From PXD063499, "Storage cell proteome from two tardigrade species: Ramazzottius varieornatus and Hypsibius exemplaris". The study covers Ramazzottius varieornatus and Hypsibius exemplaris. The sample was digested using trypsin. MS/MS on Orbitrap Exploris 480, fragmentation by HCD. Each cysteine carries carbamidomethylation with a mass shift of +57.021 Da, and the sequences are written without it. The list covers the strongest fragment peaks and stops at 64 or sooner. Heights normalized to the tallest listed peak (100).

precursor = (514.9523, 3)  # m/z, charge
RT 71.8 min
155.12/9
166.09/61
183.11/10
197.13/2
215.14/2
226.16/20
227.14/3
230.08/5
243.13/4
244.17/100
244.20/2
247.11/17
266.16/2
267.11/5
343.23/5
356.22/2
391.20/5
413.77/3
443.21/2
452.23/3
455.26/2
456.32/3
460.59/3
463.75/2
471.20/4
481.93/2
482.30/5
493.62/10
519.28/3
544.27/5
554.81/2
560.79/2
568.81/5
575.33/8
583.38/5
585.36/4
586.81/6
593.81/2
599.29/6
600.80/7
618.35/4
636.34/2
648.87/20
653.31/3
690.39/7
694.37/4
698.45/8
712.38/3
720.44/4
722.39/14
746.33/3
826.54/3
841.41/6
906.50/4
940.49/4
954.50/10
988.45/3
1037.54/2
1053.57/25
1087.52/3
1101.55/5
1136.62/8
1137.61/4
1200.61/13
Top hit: VM[+15.9949]FGEHKIEIVPK
Match probability: 99%
Chemical formula: C71H115N17O19S; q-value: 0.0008; Source protein: Vitellogenin (RvY_01073-1, A0A1D1UL42); Species: Ramazzottius varieornatus; Measured neutral mass: 1541.835 Da; Order not fixed by the main ion series: G4-E5, K7-I8, P12-K13
Labelled peaks: y2 244.17 | y2-18 226.16 | y11(2+) 648.87 | b2 247.11 | y12(2+) 722.39 | b10 1200.61 | prec-64(3+) 493.62 | b2-64 183.11 | y10(2+) 575.33 | y12-64(2+) 690.39 | b10(2+) 600.80 | y3 343.23 | b9(2+) 544.27 | y8(2+) 482.30 | y5 585.36 | int. FGEH 471.20 | int. IE 243.13 | y2-17 227.14 | y7 826.54 | y4 456.32 | int. GEHK 452.23 | b6-64 653.31 | b9 1087.52 | y7(2+) 413.77 | y12(3+) 481.93 | int. HK 266.16 | int. IEI 356.22 | int. VP 197.13 | int. IE-28 215.14